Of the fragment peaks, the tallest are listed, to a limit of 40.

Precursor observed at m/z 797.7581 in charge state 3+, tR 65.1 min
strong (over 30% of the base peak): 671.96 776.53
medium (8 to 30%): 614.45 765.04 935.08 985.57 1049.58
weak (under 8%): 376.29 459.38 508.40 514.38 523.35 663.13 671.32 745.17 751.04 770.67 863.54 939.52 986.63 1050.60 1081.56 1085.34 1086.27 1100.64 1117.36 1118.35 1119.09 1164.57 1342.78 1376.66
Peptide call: (tmt)-GNLSGK(tmt)PDDWPQDM(ox)K(tmt)
Estimated confidence: confident, 99%
PTMs: a TMT 6/10/11-plex tag on the N-terminus, a TMT 6/10/11-plex tag on K6, oxidation on M14 and a TMT 6/10/11-plex tag on K15; Elemental formula: C96[13C]12H170N23[15N]3O32S; Theoretical neutral mass: 2390.2509 Da; Error: +0.7 ppm; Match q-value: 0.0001; Residues whose order the peaks leave open: G1-L3, S4-K6, P7-D8, P11-D13
Fragment ions:
y1	376.29
b6(2+)	508.40
b3	514.38
y2	523.35
b8(2+)	614.45
b9(2+)	671.96
b10(2+)	765.04
y5	863.54
b13(2+)	935.08
y6	1049.58
y6 isotope	1050.60
y7	1164.57
b9	1342.78
y9	1376.66

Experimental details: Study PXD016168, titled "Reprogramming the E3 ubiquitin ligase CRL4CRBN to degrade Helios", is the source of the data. This sample is of Homo sapiens origin. Sample details: run type: fraction series; strain: Jurkat; material: cells; health: T-cell acute lymphoblastic leukemia cell line; time: 4 hours; tmt channels: vehicle (DMSO) x3, ALV1 1 µM, ALV2 1 µM; fraction: 10. The peptides result from digestion with trypsin. Fragmentation by CID; spectra measured on Orbitrap Fusion Lumos. Low-resolution MS/MS; allow 0.5 m/z on fragment masses.